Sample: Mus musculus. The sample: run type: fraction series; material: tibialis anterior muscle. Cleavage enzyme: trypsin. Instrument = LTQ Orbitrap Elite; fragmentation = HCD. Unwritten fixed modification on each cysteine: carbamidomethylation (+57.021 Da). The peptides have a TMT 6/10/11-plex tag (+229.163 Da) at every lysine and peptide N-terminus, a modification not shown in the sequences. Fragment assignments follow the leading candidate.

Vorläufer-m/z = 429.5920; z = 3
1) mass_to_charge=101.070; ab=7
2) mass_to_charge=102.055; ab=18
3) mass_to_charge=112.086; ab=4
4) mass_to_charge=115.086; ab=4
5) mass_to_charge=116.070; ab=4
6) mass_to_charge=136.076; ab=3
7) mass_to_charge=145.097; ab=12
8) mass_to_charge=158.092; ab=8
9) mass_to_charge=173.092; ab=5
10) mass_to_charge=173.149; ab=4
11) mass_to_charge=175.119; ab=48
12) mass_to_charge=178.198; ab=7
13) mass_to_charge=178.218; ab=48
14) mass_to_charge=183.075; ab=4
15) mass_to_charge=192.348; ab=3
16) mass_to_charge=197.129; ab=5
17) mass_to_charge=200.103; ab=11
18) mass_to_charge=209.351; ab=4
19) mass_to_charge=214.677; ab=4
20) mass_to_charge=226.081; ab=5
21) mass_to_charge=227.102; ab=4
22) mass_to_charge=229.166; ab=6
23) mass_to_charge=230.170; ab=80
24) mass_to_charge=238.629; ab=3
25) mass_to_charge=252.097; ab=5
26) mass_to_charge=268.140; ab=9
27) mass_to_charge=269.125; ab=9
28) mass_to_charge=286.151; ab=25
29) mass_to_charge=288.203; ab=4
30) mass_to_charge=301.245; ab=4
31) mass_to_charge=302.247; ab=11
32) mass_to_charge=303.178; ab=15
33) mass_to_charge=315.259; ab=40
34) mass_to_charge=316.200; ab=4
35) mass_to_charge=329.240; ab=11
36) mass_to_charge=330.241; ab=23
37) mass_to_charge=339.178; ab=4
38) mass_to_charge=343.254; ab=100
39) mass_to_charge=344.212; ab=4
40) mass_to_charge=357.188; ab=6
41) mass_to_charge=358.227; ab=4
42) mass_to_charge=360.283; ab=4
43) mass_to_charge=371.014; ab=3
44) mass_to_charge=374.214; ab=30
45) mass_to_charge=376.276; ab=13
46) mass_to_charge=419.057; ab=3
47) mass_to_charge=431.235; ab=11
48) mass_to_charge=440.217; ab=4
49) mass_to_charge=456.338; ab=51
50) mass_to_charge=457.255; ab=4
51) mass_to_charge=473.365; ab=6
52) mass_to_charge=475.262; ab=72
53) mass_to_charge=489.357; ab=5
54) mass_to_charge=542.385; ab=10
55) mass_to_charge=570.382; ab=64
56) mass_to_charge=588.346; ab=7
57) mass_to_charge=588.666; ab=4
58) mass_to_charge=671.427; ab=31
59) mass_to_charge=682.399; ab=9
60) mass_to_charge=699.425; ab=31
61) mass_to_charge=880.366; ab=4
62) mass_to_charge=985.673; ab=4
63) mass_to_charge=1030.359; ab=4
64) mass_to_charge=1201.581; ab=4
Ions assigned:
b1: 343.254
cleaved tag: 230.170
y4: 475.262
b3: 570.382
b2: 456.338
y1: 175.119
a1: 315.259
a4: 671.427
b4: 699.425
y3: 374.214
y2-NH3: 286.151
immonium E: 102.055
y2: 303.178
internal TA-CO: 145.097
internal AQ: 200.103
a3: 542.385
b4-NH3: 682.399
y1-NH3: 158.092
y5: 588.346
immonium Q: 101.070
y3-NH3: 357.188
internal TA: 173.092
immonium R-NH3: 112.086
y4-H2O: 457.255
Suggested sequence: LINELTAQR
Est. probability: 0.99
Modified residues: only the fixed ones | Chemical formula: C53[13C]4H100N15[15N]O17 | Monoisotopic mass: 1285.7557 Da | Precursor mass error: -1.2 ppm | Matched intensity: 72% | Bond coverage: 8 of 8 | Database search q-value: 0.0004 | Measured neutral mass: 1285.754 Da